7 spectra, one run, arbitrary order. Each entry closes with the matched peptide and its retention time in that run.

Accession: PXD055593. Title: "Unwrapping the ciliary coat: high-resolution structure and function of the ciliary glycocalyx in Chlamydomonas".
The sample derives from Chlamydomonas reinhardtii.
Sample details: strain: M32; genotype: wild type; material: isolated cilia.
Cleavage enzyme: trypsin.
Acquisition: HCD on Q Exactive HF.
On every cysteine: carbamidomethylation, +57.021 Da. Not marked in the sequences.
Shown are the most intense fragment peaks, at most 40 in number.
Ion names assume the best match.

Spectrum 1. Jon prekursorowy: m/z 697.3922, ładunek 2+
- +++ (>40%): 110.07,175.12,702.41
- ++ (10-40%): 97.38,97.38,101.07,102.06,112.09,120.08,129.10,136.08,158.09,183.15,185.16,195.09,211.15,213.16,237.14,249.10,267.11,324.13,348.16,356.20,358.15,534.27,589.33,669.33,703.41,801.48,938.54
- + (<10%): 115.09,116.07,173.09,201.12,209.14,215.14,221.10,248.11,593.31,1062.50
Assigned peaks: 175.12 is y1, 589.33 is y5, 702.41 is y6, 801.48 is y7, 938.54 is y8, 213.16 is b2, 593.31 is b5, 158.09 is y1-17, 185.16 is a2, 173.09 is int(TA), 209.14 is int(HV-28), 215.14 is int(IT), 237.14 is int(HV), 101.07 is imm(Q), 102.06 is imm(E), 110.07 is imm(H), 112.09 is imm(R-17)
Ranking:
- VLDQHVITALER (confident, 99%)
RT: 100.2 min

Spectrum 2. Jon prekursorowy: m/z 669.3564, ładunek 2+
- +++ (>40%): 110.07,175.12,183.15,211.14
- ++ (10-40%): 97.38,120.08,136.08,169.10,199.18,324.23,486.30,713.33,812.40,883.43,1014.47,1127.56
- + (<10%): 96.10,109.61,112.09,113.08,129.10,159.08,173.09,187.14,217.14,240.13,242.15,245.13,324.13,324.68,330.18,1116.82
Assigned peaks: 175.12 is y1, 713.33 is y6, 812.40 is y7, 883.43 is y8, 1014.47 is y9, 1127.56 is y10, 211.14 is b2, 324.23 is b3, 183.15 is a2, 159.08 is int(AS), 217.14 is int(LM-28), 242.15 is int(AVA), 245.13 is int(LM), 110.07 is imm(H), 112.09 is imm(R-17)
Ranking:
- PLLMAVASHQDR (confident, 99%)
RT: 146.6 min

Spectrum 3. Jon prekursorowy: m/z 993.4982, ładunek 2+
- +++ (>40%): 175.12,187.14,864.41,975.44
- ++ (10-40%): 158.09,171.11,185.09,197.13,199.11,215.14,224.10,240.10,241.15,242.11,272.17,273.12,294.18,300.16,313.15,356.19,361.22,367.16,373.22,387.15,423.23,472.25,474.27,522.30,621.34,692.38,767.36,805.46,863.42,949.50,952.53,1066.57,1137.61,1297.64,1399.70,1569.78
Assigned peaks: 175.12 is y1, 373.22 is y3, 474.27 is y4, 621.34 is y5, 692.38 is y6, 805.46 is y7, 952.53 is y8, 1066.57 is y9, 1137.61 is y10, 1297.64 is y11, 215.14 is b2, 158.09 is y1-17, 356.19 is y3-17, 197.13 is b2-18, 187.14 is a2, 171.11 is int(TP-28), 199.11 is int(TP), 273.12 is int(TGN), 300.16 is int(TPT)
Ranking:
- TITTGNTCANFLAFTPTR (confident, 99%)
RT: 134.1 min

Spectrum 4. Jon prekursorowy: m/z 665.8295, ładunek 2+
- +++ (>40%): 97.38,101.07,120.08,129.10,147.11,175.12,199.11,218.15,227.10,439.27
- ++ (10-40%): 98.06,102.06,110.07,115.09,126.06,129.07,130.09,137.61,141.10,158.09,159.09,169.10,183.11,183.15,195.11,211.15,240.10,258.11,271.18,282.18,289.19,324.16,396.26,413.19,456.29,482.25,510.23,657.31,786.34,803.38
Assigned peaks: 147.11 is y1, 218.15 is y2, 289.19 is y3, 195.11 is b2, 324.16 is b3, 510.23 is b4, 657.31 is b5, 786.34 is b6, 129.10 is y1-18, 130.09 is y1-17, 271.18 is y3-18, 482.25 is a4, 413.19 is int(PEW), 101.07 is imm(Q), 102.06 is imm(E), 120.08 is imm(F), 159.09 is imm(W)
Ranking:
- PPEWFEQQAAK (confident, 99%)
RT: 155.2 min

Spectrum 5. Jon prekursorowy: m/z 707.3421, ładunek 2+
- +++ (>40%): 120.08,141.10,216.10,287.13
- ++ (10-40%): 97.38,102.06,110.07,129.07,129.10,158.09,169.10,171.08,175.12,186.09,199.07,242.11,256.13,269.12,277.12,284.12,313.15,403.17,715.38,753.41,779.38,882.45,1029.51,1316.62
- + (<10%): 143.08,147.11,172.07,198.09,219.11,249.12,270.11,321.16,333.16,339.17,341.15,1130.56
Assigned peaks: 175.12 is y1, 753.41 is y6, 882.45 is y7, 1029.51 is y8, 1130.56 is y9, 1316.62 is y11, 169.10 is b2, 284.12 is b3, 158.09 is y1-17, 141.10 is a2, 256.13 is a3, 333.16 is int(GQF), 102.06 is imm(E), 120.08 is imm(F)
Ranking:
- PADTFEGQFVFR (confident, 99%)
RT: 146.5 min

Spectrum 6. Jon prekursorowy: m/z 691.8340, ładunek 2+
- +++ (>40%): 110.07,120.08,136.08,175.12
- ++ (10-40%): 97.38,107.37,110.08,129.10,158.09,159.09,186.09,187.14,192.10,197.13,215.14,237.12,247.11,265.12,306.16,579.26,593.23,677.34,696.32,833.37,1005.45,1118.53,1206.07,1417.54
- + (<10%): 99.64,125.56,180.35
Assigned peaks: 175.12 is y1, 306.16 is y2, 696.32 is y5, 833.37 is y6, 1005.45 is y8, 1118.53 is y9, 265.12 is b2, 158.09 is y1-17, 247.11 is b2-18, 237.12 is a2, 187.14 is int(TL-28), 197.13 is int(TL-18), 215.14 is int(TL), 110.07 is imm(H), 120.08 is imm(F), 136.08 is imm(Y)
Ranking:
- YTLTAHFNEMR (confident, 99%)
RT: 143.8 min

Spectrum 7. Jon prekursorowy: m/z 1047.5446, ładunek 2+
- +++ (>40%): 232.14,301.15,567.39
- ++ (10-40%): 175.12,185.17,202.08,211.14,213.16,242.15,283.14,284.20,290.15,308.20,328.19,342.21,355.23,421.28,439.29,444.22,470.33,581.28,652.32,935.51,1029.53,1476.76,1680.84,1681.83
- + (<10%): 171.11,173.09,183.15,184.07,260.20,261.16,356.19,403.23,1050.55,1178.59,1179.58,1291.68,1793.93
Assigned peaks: 175.12 is y1, 232.14 is y2, 444.22 is y4, 581.28 is y5, 652.32 is y6, 935.51 is y9, 1178.59 is y11, 1291.68 is y12, 1476.76 is y15, 1680.84 is y17, 1793.93 is y18, 202.08 is b2, 301.15 is b3, 184.07 is b2-18, 283.14 is b3-18, 171.11 is int(IG), 185.17 is int(VI-28), 213.16 is int(VI), 242.15 is int(GAI), 284.20 is int(GLI), 355.23 is int(GLIA), 1681.83 is y17 isotope
Ranking:
- NSVIGFGGAIENGLIAHPDGR (confident, 99%)
RT: 173.3 min